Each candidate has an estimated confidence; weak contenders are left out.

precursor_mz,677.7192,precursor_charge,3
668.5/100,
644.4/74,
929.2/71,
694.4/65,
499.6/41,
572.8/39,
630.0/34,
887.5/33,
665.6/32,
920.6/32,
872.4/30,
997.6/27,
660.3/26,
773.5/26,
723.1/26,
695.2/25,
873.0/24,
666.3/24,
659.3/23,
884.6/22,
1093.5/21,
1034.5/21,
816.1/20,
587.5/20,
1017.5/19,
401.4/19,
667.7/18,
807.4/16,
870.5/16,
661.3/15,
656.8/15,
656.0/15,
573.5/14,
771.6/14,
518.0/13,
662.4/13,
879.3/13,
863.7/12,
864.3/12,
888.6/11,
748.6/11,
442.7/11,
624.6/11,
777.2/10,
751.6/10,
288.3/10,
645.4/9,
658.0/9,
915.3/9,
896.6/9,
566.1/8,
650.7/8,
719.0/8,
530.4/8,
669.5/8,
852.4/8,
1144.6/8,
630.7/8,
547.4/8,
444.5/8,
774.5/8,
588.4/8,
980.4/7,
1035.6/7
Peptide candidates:
* LAYRPGIILFNEGGEIIR (prob. 0.99)
Theoretical neutral mass: 2030.1313 Da | Mass error: +2.2 ppm | Explained intensity: 51% | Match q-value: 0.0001 | Neutral mass: 2030.136 Da | Order taken from the database: L1-I7
Assigned peaks: y(2) = 288.3; y(3) = 401.4; y(8)++ = 444.5; b(9)++ = 499.6; y(9)++ = 518.0; y(4) = 530.4; b(10)++ = 572.8; y(5) = 587.5; y(5) iso1 = 588.4; b(11)++ = 630.0; y(6) = 644.4; y(6) iso1 = 645.4; b(12)++ = 694.4; b(13)++ = 723.1; b(14)++ = 751.6; b(7) = 771.6; y(7) = 773.5; y(7) iso1 = 774.5; b(15)++ = 816.1; y(8)-NH3 = 870.5; b(8) = 884.6; y(8) = 887.5; y(8) iso1 = 888.6; b(17)++ = 929.2; b(9) = 997.6; y(9) = 1034.5; y(9) iso1 = 1035.6; b(10) = 1144.6

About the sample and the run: The study's record names Bathymodiolus thermophilus and Bathymodiolus azoricus. Sample conditions: material: gill tissue. Digestion was done with trypsin. MS2 resolution: low (0.5 m/z tolerance).